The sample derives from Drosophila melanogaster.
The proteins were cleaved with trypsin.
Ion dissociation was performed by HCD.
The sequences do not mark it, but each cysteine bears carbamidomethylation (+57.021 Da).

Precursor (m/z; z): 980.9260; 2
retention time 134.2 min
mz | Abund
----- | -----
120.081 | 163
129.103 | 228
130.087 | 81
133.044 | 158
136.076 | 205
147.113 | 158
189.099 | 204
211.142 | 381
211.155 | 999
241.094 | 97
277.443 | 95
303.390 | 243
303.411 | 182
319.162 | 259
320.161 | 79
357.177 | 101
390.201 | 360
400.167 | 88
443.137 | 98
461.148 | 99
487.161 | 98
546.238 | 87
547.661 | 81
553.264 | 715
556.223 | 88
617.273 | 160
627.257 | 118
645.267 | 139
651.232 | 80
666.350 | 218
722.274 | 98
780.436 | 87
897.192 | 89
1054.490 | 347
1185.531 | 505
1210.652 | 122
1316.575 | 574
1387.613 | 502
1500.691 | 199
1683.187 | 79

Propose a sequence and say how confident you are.
GGGCELAMMCDIIYAGDK
Match probability: 99%

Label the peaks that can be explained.
| m/z | ion |
|---|---|
| 147.113 | y1 |
| 319.162 | y3 |
| 390.201 | y4 |
| 553.264 | y5 |
| 666.350 | y6 |
| 1054.490 | y9 |
| 1185.531 | y10 |
| 1316.575 | y11 |
| 1387.613 | y12 |
| 1500.691 | y13 |
| 461.148 | b5 |
| 645.267 | b7 |
| 129.103 | y1-H2O |
| 130.087 | y1-NH3 |
| 443.137 | b5-H2O |
| 556.223 | b6-H2O |
| 627.257 | b7-H2O |
| 617.273 | a7 |
| 133.044 | imm C(cam) |
| 136.076 | imm Y |

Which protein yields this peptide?
Probable enoyl-CoA hydratase, mitochondrial (Echs1, Q7JR58), residues 145 to 162.

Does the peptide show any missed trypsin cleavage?
Zero.